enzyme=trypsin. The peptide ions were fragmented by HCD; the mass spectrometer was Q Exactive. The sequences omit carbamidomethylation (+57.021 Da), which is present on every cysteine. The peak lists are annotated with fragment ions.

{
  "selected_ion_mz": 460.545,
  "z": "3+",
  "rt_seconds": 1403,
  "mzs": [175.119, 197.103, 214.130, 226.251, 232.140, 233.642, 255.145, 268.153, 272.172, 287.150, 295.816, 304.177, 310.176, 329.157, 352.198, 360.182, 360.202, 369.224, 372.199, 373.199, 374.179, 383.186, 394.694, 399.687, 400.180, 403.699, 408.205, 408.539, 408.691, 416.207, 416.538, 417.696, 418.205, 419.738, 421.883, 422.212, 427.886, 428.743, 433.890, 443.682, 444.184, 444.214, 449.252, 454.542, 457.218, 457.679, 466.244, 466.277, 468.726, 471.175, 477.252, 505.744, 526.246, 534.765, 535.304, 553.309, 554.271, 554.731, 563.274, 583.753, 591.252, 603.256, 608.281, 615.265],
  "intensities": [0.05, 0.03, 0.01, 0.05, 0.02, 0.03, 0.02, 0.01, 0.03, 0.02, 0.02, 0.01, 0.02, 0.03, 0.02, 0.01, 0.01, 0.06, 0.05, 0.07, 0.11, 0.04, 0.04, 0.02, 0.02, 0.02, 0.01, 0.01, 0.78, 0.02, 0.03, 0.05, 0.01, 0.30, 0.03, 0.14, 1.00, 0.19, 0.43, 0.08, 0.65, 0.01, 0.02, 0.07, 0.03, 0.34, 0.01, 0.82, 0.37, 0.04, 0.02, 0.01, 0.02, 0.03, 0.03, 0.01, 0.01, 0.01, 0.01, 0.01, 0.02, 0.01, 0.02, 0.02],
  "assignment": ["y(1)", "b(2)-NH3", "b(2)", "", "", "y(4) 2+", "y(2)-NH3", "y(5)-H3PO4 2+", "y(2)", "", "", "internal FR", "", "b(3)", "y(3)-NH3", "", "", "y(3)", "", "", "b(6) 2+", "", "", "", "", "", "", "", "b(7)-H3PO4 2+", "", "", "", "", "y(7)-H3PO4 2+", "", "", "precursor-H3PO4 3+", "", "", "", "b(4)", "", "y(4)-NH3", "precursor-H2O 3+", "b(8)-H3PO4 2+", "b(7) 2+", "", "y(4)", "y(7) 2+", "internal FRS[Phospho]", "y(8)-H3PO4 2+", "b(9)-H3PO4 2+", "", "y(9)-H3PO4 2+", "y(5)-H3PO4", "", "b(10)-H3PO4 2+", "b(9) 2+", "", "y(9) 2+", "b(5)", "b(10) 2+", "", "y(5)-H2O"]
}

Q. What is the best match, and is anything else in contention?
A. GRDDFRS[Phospho]PPPR, high